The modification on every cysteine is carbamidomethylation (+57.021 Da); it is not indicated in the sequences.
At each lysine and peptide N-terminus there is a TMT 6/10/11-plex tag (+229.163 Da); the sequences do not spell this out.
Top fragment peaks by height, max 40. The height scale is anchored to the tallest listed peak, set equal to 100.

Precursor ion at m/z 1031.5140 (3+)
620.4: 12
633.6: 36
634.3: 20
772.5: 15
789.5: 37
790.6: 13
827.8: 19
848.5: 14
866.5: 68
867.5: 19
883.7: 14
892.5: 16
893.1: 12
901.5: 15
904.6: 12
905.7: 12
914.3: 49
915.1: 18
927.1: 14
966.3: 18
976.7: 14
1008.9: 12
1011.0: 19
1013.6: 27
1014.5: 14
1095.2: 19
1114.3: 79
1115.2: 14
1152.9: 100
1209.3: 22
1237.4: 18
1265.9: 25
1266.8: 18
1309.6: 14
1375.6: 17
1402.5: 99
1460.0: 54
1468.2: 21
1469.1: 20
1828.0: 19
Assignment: NYIMDFQVGKEFEEDLTGIDDR, probability 99%
Modified residues: only the fixed ones; Molecular formula: C131[13C]8H212N30[15N]2O45S; Mass error: -0.4 ppm; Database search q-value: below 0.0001; Taxon: Rattus norvegicus; Neutral mass: 3091.520 Da; Order taken from the database: Y2-I3, M4-D5, G9-E11, T17-D20
Annotation: 620.4: b3; 772.5: y7-17; 789.5: y7; 790.6: y7 isotope; 848.5: b5-18; 866.5: b5; 867.5: b5 isotope; 883.7: b11-18^2; 892.5: b11^2; 904.6: y8; 927.1: y14^2; 966.3: b12^2; 976.7: y15^2; 1013.6: b6; 1014.5: b6 isotope; 1095.2: b14^2; 1114.3: y17^2; 1152.9: b15^2; 1209.3: b16^2; 1237.4: y19^2; 1309.6: y11; 1375.6: y21^2; 1402.5: b20^2; 1460.0: b21^2

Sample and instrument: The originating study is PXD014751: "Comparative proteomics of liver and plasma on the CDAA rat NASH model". The sample was taken from Rattus norvegicus. Experimental condition: strain: Han Wistar (RjHan:WI); time: 12 weeks on diet; diet: CDAA and CSAA animals mixed in one TMT plex. The enzyme used for digestion was trypsin. How were the spectra acquired? On Orbitrap Fusion Lumos, using CID. Low-resolution MS/MS; allow 0.5 m/z on fragment masses.